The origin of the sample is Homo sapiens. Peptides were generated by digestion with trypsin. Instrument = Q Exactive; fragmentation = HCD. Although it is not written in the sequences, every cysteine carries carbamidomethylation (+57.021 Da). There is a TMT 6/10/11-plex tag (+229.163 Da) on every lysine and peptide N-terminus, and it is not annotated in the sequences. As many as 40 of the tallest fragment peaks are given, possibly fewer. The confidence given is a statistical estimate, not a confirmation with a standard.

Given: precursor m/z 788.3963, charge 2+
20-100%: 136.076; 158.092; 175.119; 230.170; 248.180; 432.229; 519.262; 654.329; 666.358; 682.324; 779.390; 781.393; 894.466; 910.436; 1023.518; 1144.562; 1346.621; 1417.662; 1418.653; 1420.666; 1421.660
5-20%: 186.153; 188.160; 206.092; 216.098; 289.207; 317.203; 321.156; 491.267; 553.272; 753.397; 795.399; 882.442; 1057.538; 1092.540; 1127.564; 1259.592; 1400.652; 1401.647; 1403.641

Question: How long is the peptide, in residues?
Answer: Residue count: 11.

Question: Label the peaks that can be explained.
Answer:
mz,ion
175.12,y1 +R
553.27,y4 +SQY
666.36,y5 +L
795.40,y6 +E
894.47,y7 +V
1057.54,y8 +Y
1144.56,y9 +S
1259.59,y10 +D
317.20,b1 +S
432.23,b2 +D
519.26,b3 +S
682.32,b4 +Y
781.39,b5 +V
910.44,b6 +E
1023.52,b7 +L
158.09,y1-NH3
321.16,y2-NH3
1092.54,b8-H2O
289.21,a1
491.27,a3
654.33,a4
753.40,a5
882.44,a6
779.39,p-H2O^2+
216.10,internal SQ
136.08,immonium Y
230.17,intact tag

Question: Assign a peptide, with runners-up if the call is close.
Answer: SDSYVELSQYR, 99%

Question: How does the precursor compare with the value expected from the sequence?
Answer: The expected m/z is 788.3962, making the error +0.1 ppm.

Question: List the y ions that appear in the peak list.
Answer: y1, y4, y5, y6, y7, y8, y9 and y10.

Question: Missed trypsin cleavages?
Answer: Zero missed sites.

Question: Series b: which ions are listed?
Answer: b1, b2, b3, b4, b5, b6 and b7.